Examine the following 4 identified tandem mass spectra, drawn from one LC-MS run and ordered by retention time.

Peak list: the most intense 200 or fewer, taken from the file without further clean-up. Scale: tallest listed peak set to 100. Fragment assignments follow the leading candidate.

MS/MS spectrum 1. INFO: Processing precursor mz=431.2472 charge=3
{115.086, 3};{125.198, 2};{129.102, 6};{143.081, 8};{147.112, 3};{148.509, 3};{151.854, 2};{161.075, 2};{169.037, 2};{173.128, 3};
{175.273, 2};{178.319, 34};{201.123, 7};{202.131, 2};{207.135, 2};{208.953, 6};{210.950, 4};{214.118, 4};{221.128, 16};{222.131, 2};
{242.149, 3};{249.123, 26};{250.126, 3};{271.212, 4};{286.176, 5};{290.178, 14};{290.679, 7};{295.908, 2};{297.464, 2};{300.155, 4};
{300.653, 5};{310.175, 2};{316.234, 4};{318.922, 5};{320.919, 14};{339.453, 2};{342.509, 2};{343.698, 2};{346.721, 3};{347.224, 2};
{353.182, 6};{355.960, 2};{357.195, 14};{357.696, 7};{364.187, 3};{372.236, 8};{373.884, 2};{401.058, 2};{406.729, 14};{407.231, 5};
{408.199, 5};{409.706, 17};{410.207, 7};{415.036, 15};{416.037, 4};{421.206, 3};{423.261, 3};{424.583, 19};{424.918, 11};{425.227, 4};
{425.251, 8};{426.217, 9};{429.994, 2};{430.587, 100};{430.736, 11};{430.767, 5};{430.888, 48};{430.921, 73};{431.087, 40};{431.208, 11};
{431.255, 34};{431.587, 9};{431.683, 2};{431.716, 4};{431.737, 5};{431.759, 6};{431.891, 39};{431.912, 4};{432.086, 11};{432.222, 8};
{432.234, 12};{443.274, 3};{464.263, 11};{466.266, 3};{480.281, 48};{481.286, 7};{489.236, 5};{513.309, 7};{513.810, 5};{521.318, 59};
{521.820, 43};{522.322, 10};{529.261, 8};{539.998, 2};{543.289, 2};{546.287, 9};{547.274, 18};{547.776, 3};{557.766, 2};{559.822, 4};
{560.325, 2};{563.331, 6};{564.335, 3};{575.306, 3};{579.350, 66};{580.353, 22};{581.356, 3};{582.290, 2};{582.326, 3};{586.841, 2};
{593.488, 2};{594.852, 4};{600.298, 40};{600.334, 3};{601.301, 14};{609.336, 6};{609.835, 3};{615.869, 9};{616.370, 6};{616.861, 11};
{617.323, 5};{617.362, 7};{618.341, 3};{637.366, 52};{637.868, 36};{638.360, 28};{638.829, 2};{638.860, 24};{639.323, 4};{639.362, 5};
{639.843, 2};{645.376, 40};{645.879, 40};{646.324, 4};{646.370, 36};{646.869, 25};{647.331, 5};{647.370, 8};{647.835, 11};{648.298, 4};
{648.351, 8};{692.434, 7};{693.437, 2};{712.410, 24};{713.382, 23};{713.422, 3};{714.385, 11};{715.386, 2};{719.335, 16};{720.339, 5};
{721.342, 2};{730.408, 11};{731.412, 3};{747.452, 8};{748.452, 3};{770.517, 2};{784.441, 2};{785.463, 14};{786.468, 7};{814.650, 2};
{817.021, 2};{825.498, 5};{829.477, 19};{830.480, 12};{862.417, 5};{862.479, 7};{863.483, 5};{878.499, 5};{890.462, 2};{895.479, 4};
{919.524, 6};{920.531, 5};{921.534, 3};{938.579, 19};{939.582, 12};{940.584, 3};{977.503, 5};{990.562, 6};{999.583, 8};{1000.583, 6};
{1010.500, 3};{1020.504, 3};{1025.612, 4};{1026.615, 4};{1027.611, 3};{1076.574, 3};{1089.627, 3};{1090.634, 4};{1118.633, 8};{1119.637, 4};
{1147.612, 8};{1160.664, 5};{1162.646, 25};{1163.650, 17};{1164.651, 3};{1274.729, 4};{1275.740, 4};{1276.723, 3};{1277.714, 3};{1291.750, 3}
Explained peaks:
| m/z | ion |
|---|---|
| 129.102 | y1-H2O |
| 147.112 | y1 |
| 271.212 | a3 |
| 290.178 | y5(2+) |
| 290.679 | y5(2+) isotope |
| 300.155 | int DAI |
| 300.653 | b6(2+) |
| 310.175 | y2 |
| 316.234 | c3 |
| 346.721 | y6(2+) |
| 347.224 | y6(2+) isotope |
| 357.195 | b7(2+) |
| 357.696 | b7(2+) isotope |
| 406.729 | b8(2+) |
| 407.231 | b8(2+) isotope |
| 423.261 | y3 |
| 464.263 | z4 |
| 480.281 | y4 |
| 481.286 | y4 isotope |
| 529.261 | b5 |
| 546.287 | c5 |
| 563.331 | z5 |
| 564.335 | z5+H |
| 579.350 | y5 |
| 580.353 | y5 isotope |
| 581.356 | y5 2nd isotope |
| 582.290 | b6-H2O |
| 600.298 | b6 |
| 601.301 | b6 isotope |
| 646.370 | precursor(2+) |
| 646.869 | precursor(2+) isotope |
| 647.370 | precursor(2+) 2nd isotope |
| 692.434 | y6 |
| 693.437 | y6 isotope |
| 713.382 | b7 |
| 714.385 | b7 isotope |
| 715.386 | b7 2nd isotope |
| 730.408 | c7 |
| 731.412 | c7 isotope |
| 747.452 | z7 |
| 748.452 | z7 isotope |
| 829.477 | c8 |
| 830.480 | c8 isotope |
| 862.479 | z8 |
| 863.483 | z8+H |
| 878.499 | y8 |
| 977.503 | z9 |
| 999.583 | c10 |
| 1000.583 | c10 isotope |
| 1076.574 | z10 |
| 1147.612 | z11 |
| 1162.646 | c11 |
| 1163.650 | c11 isotope |
| 1164.651 | c11 2nd isotope |
Peptide call: KAVDDAIVGLYK [0.99]

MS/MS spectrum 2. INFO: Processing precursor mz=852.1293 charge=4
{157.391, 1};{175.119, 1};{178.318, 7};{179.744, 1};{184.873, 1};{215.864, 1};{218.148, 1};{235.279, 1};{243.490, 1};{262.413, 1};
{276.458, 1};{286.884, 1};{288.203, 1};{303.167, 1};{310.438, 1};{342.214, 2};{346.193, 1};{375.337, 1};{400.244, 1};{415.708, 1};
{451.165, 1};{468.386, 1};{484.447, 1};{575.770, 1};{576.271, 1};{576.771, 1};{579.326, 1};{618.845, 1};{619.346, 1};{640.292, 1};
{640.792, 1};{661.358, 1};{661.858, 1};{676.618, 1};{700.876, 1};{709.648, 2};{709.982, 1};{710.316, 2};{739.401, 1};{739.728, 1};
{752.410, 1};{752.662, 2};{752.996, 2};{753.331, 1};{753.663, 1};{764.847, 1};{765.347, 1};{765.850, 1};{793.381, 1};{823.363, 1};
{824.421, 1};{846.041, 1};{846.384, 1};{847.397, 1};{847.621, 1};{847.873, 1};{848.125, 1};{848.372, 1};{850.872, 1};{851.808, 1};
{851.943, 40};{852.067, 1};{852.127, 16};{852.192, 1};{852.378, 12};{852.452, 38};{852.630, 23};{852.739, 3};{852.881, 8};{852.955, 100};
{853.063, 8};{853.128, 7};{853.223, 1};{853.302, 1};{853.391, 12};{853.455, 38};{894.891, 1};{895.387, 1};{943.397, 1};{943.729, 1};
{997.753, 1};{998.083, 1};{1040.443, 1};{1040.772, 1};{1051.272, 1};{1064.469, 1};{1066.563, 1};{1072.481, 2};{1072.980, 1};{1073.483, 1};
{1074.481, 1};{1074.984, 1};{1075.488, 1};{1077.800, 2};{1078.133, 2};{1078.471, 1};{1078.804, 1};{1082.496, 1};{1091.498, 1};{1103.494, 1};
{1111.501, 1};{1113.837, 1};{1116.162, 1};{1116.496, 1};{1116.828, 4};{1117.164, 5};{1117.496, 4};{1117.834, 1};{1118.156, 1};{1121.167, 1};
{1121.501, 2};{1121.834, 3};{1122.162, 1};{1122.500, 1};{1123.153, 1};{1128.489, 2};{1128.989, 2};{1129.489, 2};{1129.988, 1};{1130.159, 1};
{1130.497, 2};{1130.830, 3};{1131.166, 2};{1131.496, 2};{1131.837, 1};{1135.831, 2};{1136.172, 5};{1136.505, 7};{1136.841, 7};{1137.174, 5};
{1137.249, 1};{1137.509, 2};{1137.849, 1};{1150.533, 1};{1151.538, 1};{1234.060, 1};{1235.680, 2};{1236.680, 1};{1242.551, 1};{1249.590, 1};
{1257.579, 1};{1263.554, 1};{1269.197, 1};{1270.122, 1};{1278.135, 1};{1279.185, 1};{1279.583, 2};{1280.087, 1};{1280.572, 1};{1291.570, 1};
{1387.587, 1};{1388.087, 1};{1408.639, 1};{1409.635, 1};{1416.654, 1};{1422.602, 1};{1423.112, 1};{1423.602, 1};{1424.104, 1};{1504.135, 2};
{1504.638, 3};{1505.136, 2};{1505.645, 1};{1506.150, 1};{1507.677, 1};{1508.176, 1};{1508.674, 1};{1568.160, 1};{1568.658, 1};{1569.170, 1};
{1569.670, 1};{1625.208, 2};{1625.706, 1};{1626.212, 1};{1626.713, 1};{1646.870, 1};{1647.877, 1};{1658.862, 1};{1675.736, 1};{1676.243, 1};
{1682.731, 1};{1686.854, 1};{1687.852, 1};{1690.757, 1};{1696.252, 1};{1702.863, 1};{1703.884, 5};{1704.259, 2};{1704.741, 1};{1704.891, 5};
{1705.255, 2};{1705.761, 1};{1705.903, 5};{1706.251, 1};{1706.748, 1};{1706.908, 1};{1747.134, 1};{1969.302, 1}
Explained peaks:
| m/z | ion |
|---|---|
| 175.119 | y1 |
| 288.203 | y2 |
| 303.167 | c3 |
| 400.244 | z3 |
| 575.770 | y9(2+) |
| 576.271 | y9(2+) isotope |
| 576.771 | y9(2+) 2nd isotope |
| 579.326 | y4 |
| 640.292 | y10(2+) |
| 640.792 | y10(2+) isotope |
| 764.847 | c14(2+) |
| 765.347 | c14(2+) isotope |
| 765.850 | c14(2+) 2nd isotope |
| 847.621 | precursor-H2O(4+) |
| 847.873 | precursor-NH3(4+) |
| 848.125 | precursor-NH3(4+) isotope |
| 848.372 | precursor-NH3(4+) 2nd isotope |
| 852.127 | precursor(4+) |
| 852.378 | precursor(4+) isotope |
| 852.630 | precursor(4+) 2nd isotope |
| 852.881 | precursor(4+) 3rd isotope |
| 1072.481 | c20(2+) |
| 1072.980 | c20(2+) isotope |
| 1073.483 | c20(2+) 2nd isotope |
| 1074.481 | z19(2+) |
| 1074.984 | z19(2+) isotope |
| 1075.488 | z19(2+) 2nd isotope |
| 1082.496 | y19(2+) |
| 1135.831 | precursor(3+) |
| 1136.172 | precursor(3+) isotope |
| 1136.505 | precursor(3+) 2nd isotope |
| 1136.841 | precursor(3+) 3rd isotope |
| 1150.533 | y9 |
| 1151.538 | y9 isotope |
| 1234.060 | z22(2+) |
| 1242.551 | c23(2+) |
| 1263.554 | z10 |
| 1279.583 | y10 |
| 1422.602 | c26(2+) |
| 1423.112 | c26(2+) isotope |
| 1423.602 | c26(2+) 2nd isotope |
| 1424.104 | c26(2+) 3rd isotope |
| 1504.135 | c27(2+) |
| 1504.638 | c27(2+) isotope |
| 1505.136 | c27(2+) 2nd isotope |
| 1505.645 | c27(2+) 3rd isotope |
| 1568.160 | c28(2+) |
| 1568.658 | c28(2+) isotope |
| 1569.170 | c28(2+) 2nd isotope |
| 1569.670 | c28(2+) 3rd isotope |
Peptide call: VADC[Carbamidomethyl]EHPNYVGAPTDGSAWVEPNC[Carbamidomethyl]EAYQIR [0.90]

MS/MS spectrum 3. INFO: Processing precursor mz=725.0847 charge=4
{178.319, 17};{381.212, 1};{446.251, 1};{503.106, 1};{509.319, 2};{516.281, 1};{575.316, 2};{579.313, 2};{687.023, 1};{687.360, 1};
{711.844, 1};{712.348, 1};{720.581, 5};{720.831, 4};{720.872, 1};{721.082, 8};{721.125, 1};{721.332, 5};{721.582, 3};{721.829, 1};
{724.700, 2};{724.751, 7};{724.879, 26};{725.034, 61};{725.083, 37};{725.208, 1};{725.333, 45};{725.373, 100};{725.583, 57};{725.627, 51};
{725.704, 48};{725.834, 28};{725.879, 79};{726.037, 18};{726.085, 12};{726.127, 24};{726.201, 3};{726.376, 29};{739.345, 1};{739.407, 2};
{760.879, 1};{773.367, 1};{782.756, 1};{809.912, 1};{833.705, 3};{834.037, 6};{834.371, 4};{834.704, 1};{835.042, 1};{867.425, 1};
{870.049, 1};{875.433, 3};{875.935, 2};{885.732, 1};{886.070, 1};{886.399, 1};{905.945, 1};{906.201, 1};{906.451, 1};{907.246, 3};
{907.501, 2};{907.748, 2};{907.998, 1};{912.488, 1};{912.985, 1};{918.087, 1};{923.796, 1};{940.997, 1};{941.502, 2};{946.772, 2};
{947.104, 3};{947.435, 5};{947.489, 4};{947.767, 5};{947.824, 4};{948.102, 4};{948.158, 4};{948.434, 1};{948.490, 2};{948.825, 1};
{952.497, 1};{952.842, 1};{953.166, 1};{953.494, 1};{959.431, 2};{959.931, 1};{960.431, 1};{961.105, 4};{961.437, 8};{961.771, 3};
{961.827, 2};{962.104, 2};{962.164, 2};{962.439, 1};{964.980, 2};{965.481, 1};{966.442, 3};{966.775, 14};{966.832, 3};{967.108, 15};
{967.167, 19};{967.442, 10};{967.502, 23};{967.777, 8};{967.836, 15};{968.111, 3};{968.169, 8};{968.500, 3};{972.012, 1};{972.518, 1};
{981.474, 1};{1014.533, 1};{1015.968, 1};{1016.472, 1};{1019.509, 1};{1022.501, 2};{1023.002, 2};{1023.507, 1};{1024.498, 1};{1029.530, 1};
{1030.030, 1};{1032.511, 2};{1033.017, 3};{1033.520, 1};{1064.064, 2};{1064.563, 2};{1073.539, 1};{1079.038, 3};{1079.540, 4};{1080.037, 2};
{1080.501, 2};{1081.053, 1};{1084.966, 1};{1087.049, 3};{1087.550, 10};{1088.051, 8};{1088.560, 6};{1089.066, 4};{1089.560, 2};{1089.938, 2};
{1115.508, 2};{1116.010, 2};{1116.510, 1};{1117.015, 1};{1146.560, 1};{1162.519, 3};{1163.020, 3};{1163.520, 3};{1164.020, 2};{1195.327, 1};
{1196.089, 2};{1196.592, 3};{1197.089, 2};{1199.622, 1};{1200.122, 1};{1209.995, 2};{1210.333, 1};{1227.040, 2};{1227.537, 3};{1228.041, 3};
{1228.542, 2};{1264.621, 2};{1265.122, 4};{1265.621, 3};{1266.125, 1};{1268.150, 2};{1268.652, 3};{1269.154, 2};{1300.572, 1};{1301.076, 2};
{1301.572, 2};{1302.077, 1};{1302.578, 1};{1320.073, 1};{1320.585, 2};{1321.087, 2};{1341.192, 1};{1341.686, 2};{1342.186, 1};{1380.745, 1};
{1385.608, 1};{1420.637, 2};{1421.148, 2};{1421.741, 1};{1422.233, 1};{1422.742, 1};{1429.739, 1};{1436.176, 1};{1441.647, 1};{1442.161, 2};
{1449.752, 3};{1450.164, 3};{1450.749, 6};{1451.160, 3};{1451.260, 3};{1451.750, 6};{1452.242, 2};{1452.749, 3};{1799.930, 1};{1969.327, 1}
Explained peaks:
| m/z | ion |
|---|---|
| 381.212 | b4-H2O |
| 446.251 | z4 |
| 579.313 | c5 |
| 720.581 | precursor-H2O(4+) |
| 720.831 | precursor-NH3(4+) |
| 721.082 | precursor-NH3(4+) isotope |
| 721.332 | precursor-NH3(4+) 2nd isotope |
| 721.582 | precursor-NH3(4+) 3rd isotope |
| 725.083 | precursor(4+) |
| 725.333 | precursor(4+) isotope |
| 725.583 | precursor(4+) 2nd isotope |
| 725.834 | precursor(4+) 3rd isotope |
| 739.345 | c6 |
| 833.705 | y20(3+) |
| 834.037 | y20(3+) isotope |
| 834.371 | y20(3+) 2nd isotope |
| 834.704 | y20(3+) 3rd isotope |
| 885.732 | y22(3+) |
| 886.070 | y22(3+) isotope |
| 886.399 | y22(3+) 2nd isotope |
| 918.087 | z23(3+) |
| 966.442 | precursor(3+) |
| 981.474 | c8 |
| 1015.968 | z17(2+) |
| 1016.472 | z17(2+) isotope |
| 1080.501 | z18(2+) |
| 1162.519 | c19(2+) |
| 1163.020 | c19(2+) isotope |
| 1163.520 | c19(2+) 2nd isotope |
| 1164.020 | c19(2+) 3rd isotope |
| 1227.040 | c20(2+) |
| 1227.537 | c20(2+) isotope |
| 1228.041 | c20(2+) 2nd isotope |
| 1228.542 | c20(2+) 3rd isotope |
| 1300.572 | c21(2+) |
| 1301.076 | c21(2+) isotope |
| 1301.572 | c21(2+) 2nd isotope |
| 1302.077 | c21(2+) 3rd isotope |
| 1320.073 | z22(2+) |
| 1320.585 | z22(2+) isotope |
| 1321.087 | z22(2+) 2nd isotope |
Peptide call: EIGVYC[Carbamidomethyl]ELHPFDM[Oxidation]DDEAIREFAPK [0.90]

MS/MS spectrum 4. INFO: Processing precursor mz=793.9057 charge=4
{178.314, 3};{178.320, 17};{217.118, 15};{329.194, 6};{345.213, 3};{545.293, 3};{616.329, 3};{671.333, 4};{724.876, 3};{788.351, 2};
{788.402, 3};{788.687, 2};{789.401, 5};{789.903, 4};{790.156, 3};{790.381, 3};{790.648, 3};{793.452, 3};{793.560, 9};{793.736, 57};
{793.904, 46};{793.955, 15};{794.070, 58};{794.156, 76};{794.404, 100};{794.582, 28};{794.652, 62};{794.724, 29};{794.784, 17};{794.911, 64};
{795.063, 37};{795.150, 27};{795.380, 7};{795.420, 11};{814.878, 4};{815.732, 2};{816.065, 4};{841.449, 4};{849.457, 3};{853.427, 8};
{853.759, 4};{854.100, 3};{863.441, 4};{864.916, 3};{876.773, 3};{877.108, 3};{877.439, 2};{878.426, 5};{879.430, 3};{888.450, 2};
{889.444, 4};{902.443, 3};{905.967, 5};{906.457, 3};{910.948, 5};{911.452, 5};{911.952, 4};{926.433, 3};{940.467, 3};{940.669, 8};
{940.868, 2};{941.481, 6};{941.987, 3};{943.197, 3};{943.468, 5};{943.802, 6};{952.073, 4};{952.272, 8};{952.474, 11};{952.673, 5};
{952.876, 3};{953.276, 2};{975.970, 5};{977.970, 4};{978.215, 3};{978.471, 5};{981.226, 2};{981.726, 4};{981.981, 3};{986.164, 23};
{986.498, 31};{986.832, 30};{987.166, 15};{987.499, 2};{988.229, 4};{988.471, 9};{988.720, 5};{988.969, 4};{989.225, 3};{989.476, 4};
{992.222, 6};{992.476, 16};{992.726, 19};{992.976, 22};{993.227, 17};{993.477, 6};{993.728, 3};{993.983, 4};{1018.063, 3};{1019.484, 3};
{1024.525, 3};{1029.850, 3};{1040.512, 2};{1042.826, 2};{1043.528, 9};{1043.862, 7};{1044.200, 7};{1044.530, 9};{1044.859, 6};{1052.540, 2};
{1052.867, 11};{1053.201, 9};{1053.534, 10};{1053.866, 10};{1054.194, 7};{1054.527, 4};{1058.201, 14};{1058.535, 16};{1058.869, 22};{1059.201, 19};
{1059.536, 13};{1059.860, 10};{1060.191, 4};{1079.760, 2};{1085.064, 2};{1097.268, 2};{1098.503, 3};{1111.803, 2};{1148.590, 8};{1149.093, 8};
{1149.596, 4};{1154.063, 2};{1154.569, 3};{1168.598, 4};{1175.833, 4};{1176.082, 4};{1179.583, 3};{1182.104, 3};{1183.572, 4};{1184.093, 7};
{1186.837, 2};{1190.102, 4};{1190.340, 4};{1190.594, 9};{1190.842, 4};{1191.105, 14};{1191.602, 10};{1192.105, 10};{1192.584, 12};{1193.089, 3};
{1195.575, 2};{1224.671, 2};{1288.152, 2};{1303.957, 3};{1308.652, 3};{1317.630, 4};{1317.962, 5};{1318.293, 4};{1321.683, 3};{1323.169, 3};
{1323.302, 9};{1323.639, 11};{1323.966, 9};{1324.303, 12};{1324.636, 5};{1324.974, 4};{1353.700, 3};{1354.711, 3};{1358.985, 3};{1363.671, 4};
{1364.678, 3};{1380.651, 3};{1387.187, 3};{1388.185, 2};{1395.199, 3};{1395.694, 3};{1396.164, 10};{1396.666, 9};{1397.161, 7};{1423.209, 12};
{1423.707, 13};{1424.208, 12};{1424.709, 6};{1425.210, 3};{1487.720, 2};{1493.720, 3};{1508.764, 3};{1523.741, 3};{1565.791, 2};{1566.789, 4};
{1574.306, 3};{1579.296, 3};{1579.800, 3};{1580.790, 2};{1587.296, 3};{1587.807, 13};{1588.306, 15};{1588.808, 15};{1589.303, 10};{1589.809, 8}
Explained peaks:
| m/z | ion |
|---|---|
| 217.118 | y2 |
| 329.194 | z3 |
| 345.213 | y3 |
| 545.293 | y5 |
| 616.329 | y6 |
| 789.401 | precursor-H2O(4+) |
| 793.904 | precursor(4+) |
| 794.156 | precursor(4+) isotope |
| 794.404 | precursor(4+) 2nd isotope |
| 794.652 | precursor(4+) 3rd isotope |
| 841.449 | z16(2+) |
| 849.457 | y16(2+) |
| 876.773 | b24(3+) |
| 877.108 | b24(3+) isotope |
| 877.439 | b24(3+) 2nd isotope |
| 878.426 | c8 |
| 879.430 | c8 isotope |
| 902.443 | b16(2+) |
| 905.967 | z17(2+) |
| 910.948 | c16(2+) |
| 911.452 | c16(2+) isotope |
| 911.952 | c16(2+) 2nd isotope |
| 943.468 | b26(3+) |
| 943.802 | b26(3+) isotope |
| 986.164 | b27(3+) |
| 986.498 | b27(3+) isotope |
| 986.832 | b27(3+) 2nd isotope |
| 987.166 | b27(3+) 3rd isotope |
| 1058.201 | precursor(3+) |
| 1058.535 | precursor(3+) isotope |
| 1058.869 | precursor(3+) 2nd isotope |
| 1059.201 | precursor(3+) 3rd isotope |
| 1148.590 | z21(2+) |
| 1149.093 | z21(2+) isotope |
| 1149.596 | z21(2+) 2nd isotope |
| 1224.671 | z12 |
| 1323.169 | c24(2+) |
| 1353.700 | z13 |
| 1354.711 | z13+H |
| 1363.671 | c12 |
| 1364.678 | c12 isotope |
| 1423.209 | c26(2+) |
| 1423.707 | c26(2+) isotope |
| 1424.208 | c26(2+) 2nd isotope |
| 1424.709 | c26(2+) 3rd isotope |
Peptide call: AIAEM[Oxidation]ISEEDLKEAEKELAQQALAEAKPT [0.90]

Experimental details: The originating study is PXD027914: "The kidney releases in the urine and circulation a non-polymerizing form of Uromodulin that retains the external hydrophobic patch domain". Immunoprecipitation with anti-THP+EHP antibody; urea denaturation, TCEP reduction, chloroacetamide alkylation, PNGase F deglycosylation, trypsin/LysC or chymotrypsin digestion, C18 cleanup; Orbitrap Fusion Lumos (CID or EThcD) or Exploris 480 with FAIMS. Experimental condition: organism: Homo sapiens; method: Orbitrap Fusion Lumos, trypsin digest, EThcD. The protease here was trypsin. Precursor fragmentation: EThcD.